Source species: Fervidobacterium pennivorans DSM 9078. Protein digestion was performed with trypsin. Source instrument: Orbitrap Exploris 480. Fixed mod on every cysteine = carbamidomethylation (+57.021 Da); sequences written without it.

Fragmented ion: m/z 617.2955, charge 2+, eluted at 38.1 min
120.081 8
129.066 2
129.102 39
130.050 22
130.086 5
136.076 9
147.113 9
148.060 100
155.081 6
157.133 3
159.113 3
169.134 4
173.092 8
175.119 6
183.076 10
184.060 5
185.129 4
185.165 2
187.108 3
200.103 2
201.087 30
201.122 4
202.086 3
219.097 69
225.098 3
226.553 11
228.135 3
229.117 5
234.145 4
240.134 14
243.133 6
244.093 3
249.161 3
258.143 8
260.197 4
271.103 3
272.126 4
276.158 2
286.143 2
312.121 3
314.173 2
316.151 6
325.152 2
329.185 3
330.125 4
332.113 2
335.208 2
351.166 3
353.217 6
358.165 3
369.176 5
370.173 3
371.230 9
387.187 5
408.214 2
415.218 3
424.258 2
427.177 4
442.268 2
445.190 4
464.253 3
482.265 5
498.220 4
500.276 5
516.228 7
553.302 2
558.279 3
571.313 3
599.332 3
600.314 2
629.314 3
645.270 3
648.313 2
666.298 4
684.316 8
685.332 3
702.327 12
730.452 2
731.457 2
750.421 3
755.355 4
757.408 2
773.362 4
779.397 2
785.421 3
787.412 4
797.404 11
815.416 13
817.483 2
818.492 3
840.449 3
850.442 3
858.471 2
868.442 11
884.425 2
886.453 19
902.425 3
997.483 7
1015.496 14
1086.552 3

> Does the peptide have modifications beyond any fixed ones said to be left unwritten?
None.

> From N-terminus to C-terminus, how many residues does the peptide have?
Residue count: 11.

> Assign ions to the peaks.
y1-H2O = 130.05, y1 = 148.06, int. LA-CO = 157.13, int. LA = 185.13, y2-H2O = 201.09, int. DL-CO = 201.12, y2 = 219.10, int. DL = 229.12, b2-H2O = 240.13, int. IE = 243.13, b2 = 258.14, int. AEA = 272.13, int. LAE = 314.17, int. SDL = 316.15, y3-H2O = 330.13, b3-H2O = 353.22, b3 = 371.23, int. SDLA = 387.19, b7 2+ = 408.21, int. IESD = 445.19, b4-H2O = 482.27, b4 = 500.28, b6-H2O = 684.32, b6 = 702.33, b7-H2O = 797.40, b7 = 815.42, b8-H2O = 868.44, b8 = 886.45, b9-H2O = 997.48, b9 = 1015.50

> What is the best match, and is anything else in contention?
{"EKIESDLAEAE": "near certain, 99%"}

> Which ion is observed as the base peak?
The ion y1 accounts for m/z 148.060: the last residue (E), charge 1+.